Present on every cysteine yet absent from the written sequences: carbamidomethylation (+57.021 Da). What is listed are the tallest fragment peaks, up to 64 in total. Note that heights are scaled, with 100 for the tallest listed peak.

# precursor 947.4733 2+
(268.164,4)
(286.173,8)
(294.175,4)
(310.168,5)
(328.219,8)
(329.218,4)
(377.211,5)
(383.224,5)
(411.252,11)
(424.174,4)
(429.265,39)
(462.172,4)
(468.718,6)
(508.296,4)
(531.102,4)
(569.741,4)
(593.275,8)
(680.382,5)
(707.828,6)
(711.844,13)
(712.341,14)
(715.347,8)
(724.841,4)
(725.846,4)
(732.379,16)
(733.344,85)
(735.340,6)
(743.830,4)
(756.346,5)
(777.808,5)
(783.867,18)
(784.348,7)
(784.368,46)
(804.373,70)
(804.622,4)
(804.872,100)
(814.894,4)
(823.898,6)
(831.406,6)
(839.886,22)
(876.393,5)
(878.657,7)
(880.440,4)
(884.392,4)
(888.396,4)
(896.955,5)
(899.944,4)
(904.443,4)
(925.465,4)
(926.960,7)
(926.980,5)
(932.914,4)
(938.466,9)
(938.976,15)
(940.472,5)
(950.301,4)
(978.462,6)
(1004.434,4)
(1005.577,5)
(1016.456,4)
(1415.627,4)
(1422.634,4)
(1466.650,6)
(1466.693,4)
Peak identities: 732.379 (y6), 733.344 (y13++), 783.867 (y14++), 896.955 (y16++), 328.219 (b3), 429.265 (b4), 715.347 (y6-NH3), 831.406 (y15-H2O++), 411.252 (b4-H2O), 938.466 (precursor-H2O++)
Peptide: TLLTPGPGDYFPEKSTK[+43.0058] [very weak]; or TLLTPGPGDYFPEK[+43.0058]STK [very weak]
Same sequence; the site is what is uncertain.
Precursor neutral mass: 1892.932 Da

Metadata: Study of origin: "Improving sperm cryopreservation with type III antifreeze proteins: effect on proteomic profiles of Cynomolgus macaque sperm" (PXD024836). Conditions of this sample: organism: Macaca fascicularis; material: sperm. Proteolysis was carried out with trypsin. Instrument used: timsTOF Pro.